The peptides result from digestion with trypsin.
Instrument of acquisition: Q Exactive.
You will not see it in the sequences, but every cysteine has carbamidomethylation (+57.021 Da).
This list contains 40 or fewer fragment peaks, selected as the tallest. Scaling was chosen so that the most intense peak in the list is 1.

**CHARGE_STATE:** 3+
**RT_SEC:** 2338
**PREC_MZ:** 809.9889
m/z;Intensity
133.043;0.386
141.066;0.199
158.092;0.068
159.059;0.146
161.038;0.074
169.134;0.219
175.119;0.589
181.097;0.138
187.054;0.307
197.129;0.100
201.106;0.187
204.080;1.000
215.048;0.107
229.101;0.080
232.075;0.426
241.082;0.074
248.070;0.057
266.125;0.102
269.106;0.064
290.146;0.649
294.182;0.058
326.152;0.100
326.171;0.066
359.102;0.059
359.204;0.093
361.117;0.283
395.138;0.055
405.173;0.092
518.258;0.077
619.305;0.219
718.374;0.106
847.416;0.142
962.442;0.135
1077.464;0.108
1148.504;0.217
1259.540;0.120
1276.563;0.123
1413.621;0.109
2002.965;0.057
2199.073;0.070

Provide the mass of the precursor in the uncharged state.
Take the m/z, subtract 1.00728, multiply what remains by 3, and you get 2426.945 Da.

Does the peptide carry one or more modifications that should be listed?
No modification to report.

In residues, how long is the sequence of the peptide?
Peptide length = 20 residues.

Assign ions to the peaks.
y1 +R at 175.12; y2 +D at 290.15; y3 +D at 405.17; y4 +L at 518.26; y5 +T at 619.31; y6 +V at 718.37; y7 +E at 847.42; y8 +D at 962.44; y9 +D at 1077.46; y10 +A at 1148.50; y11 +Q at 1276.56; y12 +H at 1413.62; b2 +CA at 232.08; b3 +E at 361.12; y1-NH3 at 158.09; y11-NH3 at 1259.54; a1 at 133.04; a2 at 204.08; int SC at 248.07; int HQ at 266.13; int MH at 269.11; int SCF at 395.14

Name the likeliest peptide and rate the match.
CAEESCFMHQADDEVTLDDR (confidence 0.99)

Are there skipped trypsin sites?
There are none.

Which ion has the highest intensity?
m/z 204.080 represents a2, namely the first 2 residues (CA), charge 1+, minus CO.

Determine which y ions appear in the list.
y1, y2, y3, y4, y5, y6, y7, y8, y9, y10, y11 and y12.

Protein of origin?
Complement C3 (C3, F7BTW7), residues 1512 to 1531.